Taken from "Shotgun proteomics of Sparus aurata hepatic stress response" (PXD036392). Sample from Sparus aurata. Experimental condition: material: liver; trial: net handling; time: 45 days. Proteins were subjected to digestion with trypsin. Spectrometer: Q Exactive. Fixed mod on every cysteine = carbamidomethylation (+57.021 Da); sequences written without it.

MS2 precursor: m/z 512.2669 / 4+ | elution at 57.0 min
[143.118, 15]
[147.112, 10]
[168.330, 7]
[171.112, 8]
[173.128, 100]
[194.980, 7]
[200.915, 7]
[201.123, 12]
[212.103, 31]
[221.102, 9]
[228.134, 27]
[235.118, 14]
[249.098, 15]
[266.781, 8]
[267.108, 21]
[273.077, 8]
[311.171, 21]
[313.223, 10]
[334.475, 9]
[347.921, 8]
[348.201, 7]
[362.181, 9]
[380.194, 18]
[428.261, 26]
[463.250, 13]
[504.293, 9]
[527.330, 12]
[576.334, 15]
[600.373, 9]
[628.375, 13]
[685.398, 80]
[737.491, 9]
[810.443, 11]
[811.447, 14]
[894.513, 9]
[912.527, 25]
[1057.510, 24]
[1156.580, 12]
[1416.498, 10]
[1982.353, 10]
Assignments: 173.128: a2; 1057.510: y10; 311.171: internal-PNV; 380.194: internal-IEH; 576.334: y6; 463.250: y5; 1156.580: y11; 201.123: b2; 810.443: y8; 147.112: y1; 362.181: internal-IEH-H2O; 348.201: internal-PHL
Match: SLIEHPNVVSCPHLGASTK
ID confidence: very likely, 90%
Other contenders: none
Modified residues: only the fixed ones
Monoisotopic mass: 2045.0364 Da
Cleavages seen: 7 of 18
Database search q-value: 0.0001
Source protein: D-3-phosphoglycerate dehydrogenase (PHGDH, A0A671YUI3)
Species: Sparus aurata